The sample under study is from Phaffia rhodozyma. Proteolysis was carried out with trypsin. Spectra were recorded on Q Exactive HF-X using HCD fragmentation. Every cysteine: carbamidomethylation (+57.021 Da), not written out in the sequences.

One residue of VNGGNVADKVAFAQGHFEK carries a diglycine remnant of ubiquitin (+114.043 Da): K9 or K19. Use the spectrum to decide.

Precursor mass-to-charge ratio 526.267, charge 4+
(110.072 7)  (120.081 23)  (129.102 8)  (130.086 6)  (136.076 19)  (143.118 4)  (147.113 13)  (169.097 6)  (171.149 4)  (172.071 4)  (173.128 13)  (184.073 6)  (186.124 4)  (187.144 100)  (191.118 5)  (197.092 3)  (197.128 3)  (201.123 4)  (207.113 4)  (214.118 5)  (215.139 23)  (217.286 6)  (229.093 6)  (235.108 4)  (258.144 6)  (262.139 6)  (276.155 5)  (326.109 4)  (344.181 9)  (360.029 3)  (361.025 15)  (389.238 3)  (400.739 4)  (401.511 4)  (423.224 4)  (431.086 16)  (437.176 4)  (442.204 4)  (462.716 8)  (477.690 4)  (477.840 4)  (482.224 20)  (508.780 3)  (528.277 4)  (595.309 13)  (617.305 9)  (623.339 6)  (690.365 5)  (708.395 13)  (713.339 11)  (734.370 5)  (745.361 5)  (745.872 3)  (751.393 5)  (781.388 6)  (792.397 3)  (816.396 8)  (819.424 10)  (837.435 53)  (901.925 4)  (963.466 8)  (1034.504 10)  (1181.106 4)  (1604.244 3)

So it is K9: VNGGNVADK[+114.0429]VAFAQGHFEK. The evidence from y1 at 147.113, y5 at 617.305 and y9 at 1034.504 fits K9 and not K19.

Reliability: high, 99%
Peaks accounted for: {"H immonium": 110.07, "F immonium": 120.08, "y1-18": 129.10, "y1-17": 130.09, "y1": 147.11, "a2": 186.12, "b2-17": 197.09, "b2": 214.12, "NGG internal": 229.09, "y2-18": 258.14, "y2": 276.16, "y3": 423.22, "b5": 442.20, "VADK[+114.0429] internal": 528.28, "y5": 617.31, "b14-18^2": 734.37, "y6": 745.36, "y12^2": 745.87, "y13^2": 781.39, "y7": 816.40, "y8": 963.47, "y9": 1034.50}